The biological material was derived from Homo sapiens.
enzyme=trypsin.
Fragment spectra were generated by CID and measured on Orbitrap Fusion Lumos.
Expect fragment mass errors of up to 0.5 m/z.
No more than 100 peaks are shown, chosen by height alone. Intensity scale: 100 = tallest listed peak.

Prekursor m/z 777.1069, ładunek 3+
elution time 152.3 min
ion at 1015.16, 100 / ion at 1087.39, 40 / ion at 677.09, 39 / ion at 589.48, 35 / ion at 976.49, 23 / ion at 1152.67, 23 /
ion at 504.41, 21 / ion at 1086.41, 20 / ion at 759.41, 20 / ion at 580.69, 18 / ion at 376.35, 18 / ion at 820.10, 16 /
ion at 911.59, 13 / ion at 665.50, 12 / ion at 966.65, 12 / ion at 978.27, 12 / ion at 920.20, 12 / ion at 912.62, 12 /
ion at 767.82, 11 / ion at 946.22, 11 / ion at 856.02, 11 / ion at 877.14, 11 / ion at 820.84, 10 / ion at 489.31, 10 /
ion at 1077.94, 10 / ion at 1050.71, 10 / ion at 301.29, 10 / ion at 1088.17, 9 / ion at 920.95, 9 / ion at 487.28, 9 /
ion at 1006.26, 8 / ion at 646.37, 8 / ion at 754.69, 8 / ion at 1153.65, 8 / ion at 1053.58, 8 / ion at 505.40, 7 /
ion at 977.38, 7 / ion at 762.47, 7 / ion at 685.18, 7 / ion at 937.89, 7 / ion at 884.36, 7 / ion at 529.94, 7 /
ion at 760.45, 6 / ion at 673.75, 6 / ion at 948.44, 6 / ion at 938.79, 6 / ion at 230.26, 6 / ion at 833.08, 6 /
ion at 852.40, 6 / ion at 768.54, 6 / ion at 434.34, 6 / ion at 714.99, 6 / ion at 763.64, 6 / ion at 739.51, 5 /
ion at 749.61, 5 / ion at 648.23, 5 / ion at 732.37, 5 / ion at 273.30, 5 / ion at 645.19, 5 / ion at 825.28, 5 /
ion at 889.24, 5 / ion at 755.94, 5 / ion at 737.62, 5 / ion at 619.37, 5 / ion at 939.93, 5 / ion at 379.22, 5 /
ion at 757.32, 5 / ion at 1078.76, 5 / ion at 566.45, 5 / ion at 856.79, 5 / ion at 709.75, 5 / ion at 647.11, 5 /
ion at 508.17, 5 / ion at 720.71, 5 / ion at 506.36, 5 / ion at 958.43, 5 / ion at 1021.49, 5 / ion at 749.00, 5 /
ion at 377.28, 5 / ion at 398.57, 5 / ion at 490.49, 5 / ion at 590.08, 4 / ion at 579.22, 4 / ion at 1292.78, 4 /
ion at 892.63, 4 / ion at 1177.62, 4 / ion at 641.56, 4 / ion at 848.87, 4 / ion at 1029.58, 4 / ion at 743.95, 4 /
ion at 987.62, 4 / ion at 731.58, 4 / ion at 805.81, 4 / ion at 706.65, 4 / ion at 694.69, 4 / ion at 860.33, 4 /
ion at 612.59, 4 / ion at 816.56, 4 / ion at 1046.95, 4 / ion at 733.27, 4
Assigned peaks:
379.22: y3
508.17: y4
1177.62: y8
589.48: y8^2+
1292.78: y9
767.82: y12^2+
833.08: y13^2+
966.65: y16^2+
1015.16: y17^2+
301.29: b1
566.45: b4
665.50: b5
1152.67: b10
911.59: b14^2+
976.49: b15^2+
1077.94: b17^2+
1006.26: y17-18^2+
273.30: a1
1153.65: b10 isotope
Potential peptides:
1. [TMT6plex]-APPAVMAAVDQALK[TMT6plex]EFGR 0.99
Modified residues: a TMT 6/10/11-plex tag on the N-terminus and a TMT 6/10/11-plex tag on K14
Chemical formula: C99[13C]8H175N25[15N]2O28S
Precursor error: -1.8 ppm
Share of listed intensity explained: 32%
Cleavages seen: 10 of 17
Taxon: Homo sapiens